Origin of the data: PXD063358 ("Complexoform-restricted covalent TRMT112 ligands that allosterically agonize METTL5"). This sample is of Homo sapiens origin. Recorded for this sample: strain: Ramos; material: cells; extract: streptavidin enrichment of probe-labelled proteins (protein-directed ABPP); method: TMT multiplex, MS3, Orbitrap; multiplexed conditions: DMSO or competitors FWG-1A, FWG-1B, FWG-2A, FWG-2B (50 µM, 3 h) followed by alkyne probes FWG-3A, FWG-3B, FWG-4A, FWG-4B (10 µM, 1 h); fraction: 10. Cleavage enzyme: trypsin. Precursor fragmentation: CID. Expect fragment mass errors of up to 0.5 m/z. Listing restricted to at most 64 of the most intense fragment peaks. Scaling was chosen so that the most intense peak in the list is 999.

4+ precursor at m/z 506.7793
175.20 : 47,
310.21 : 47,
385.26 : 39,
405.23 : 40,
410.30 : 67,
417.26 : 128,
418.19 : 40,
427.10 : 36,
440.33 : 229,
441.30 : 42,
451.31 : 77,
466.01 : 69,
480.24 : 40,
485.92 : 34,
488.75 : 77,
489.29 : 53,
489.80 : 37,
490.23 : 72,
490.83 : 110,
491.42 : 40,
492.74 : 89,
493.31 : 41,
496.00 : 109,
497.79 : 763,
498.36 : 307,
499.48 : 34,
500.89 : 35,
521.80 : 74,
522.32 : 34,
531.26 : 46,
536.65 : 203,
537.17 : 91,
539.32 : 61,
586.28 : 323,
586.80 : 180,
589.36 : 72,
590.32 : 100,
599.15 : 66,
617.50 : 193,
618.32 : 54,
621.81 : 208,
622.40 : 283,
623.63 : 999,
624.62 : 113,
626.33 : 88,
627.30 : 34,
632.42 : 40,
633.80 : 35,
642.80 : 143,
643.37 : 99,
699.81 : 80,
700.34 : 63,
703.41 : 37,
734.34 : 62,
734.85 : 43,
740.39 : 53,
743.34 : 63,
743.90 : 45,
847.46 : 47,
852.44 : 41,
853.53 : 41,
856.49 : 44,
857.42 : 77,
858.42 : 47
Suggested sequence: [TMTpro]-RAYIAYELNSVQHR
Confidence in the match: high
Next best: none
Chemical formula: C84[13C]7H143N25[15N]2O25
Precursor mass error: -2.1 ppm
Share of listed intensity explained: 23%
Bond coverage: 7 of 13
Species: Homo sapiens
Order not fixed by the main ion series: R1-A2, Y3-E7, Q12-H13
Explained peaks: 175.20 y1, 440.33 y3, 539.32 y4, 626.33 y5, 740.39 y6, 498.36 y12+++, 586.28 b7++, 642.80 b8++, 699.81 b9++, 617.50 b13+++, 441.30 y3 13C, 627.30 y5 13C